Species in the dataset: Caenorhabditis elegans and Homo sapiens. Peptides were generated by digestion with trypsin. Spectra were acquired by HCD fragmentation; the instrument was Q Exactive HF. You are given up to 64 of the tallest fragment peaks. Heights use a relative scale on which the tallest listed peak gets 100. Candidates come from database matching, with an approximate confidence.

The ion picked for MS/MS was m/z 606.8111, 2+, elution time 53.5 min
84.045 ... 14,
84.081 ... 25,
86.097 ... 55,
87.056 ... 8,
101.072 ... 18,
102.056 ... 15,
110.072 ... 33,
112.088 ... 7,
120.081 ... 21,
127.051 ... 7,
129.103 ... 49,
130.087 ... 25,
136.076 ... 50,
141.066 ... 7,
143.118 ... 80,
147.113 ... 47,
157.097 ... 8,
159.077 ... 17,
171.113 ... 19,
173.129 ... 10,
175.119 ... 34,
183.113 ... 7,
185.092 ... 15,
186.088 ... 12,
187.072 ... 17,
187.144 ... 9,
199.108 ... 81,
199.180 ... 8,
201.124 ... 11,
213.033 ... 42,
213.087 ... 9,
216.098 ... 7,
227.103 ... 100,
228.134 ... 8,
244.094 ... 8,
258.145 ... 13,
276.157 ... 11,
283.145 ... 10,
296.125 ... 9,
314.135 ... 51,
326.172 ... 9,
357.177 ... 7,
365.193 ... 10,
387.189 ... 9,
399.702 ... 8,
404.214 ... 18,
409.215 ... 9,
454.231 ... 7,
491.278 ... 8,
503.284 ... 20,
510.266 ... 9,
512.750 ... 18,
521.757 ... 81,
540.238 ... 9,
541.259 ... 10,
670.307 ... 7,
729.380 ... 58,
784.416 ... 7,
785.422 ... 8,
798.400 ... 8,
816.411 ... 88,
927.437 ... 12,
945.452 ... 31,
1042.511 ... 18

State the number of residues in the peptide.
The peptide is 11 residues long.

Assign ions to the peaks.
84.045	Imm-E-H2O
84.081	Imm-K-NH3
86.097	Imm-L/I
101.072	Imm-Q
102.056	Imm-E
129.103	y1-H2O
130.087	y1-NH3
143.118	a2
147.113	y1
157.097	int SP-CO
171.113	b2
185.092	int SP
199.108	int PE-CO
227.103	int PE
228.134	int VQ
258.145	y2-H2O
276.157	y2
296.125	int PES-H2O
314.135	int PES
326.172	int PEV
357.177	int EVQ
365.193	y6²⁺
387.189	y3-NH3
399.702	y7-H2O²⁺
404.214	y3
454.231	int PEVQ
503.284	y4
512.750	y9-H2O²⁺
521.757	y9²⁺
729.380	y6
798.400	y7-H2O
816.411	y7
927.437	y8-H2O
945.452	y8
1042.511	y9

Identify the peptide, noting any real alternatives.
* GIPESPEVQEK: secure

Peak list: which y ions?
y1, y2, y3, y4, y6, y7, y8 and y9.